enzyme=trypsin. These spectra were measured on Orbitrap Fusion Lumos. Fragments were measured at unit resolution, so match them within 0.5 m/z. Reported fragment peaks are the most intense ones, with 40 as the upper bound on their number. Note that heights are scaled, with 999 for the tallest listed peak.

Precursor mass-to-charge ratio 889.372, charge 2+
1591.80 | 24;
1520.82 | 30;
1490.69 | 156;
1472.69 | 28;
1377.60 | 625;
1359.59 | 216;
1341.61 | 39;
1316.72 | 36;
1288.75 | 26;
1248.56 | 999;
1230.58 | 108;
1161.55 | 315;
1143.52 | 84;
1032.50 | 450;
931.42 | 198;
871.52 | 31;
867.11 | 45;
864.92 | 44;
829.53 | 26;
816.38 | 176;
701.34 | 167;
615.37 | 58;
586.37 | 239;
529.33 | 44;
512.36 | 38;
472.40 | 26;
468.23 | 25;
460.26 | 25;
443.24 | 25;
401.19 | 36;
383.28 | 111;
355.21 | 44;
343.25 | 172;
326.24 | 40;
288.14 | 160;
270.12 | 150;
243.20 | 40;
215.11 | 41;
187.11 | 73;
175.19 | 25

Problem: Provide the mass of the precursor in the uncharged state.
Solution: Neutral mass = 2 × (m/z − 1.00728) = 1776.729 Da.

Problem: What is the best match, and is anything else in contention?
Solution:
  DATLESETDDDGGEPAR 0.99

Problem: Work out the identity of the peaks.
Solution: y1 175.19; y3 343.25; y4 472.40; y5 529.33; y6 586.37; y7 701.34; y8 816.38; y9 931.42; y10 1032.50; y11 1161.55; y12 1248.56; y13 1377.60; y14 1490.69; y15 1591.80; b2 187.11; b3 288.14; b4 401.19; y3-NH3 326.24; y11-H2O 1143.52; y12-H2O 1230.58; y13-H2O 1359.59; y14-H2O 1472.69; b3-H2O 270.12; b4-H2O 383.28; b8-H2O 829.53

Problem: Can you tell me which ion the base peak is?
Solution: The annotation at m/z 1248.56 is y12, which stands for the last 12 residues (SETDDDGGEPAR), charge 1+.

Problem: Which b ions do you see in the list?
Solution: b2, b3 and b4.